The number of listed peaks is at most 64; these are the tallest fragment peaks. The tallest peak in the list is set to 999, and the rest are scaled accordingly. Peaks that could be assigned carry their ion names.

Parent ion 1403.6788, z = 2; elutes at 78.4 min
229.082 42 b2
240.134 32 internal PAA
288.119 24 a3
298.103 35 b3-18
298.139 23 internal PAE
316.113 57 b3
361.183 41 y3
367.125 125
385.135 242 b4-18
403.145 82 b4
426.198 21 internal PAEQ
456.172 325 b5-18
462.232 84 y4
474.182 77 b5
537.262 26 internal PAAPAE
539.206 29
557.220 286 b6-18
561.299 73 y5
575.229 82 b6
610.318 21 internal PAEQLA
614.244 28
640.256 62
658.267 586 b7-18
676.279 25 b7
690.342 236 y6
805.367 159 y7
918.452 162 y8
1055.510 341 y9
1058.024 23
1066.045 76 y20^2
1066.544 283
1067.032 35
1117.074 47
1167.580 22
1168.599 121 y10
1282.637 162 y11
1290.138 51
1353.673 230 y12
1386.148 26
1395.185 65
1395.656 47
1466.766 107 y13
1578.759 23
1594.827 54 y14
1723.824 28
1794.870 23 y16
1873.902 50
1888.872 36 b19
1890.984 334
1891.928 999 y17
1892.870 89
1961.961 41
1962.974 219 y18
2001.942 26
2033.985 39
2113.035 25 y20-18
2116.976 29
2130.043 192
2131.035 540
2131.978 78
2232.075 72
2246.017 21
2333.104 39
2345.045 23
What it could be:
1. (ac)-ADSSATTPAAPAEQLANLHLDEVTGER (prob. 0.99)
Molecular formula: C117H188N34O46 | Calculated mass: 2805.3417 Da | Precursor error: +0.5 ppm | Bonds covered: 21 of 26 | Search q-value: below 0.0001 | Protein's organism: Sordaria macrospora | Residues the ladder does not order: A1-D2, P8-A9, A12-E13, G25-R27

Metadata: The sample under study is from Sordaria macrospora. Conditions of this sample: strain: R19027 (wild type); genotype: wild type; genome: PRJNA391581; material: mycelium; time: 7 days; medium: BMM liquid medium; method: trypsin digestion, pH 8. Protein digestion was performed with trypsin.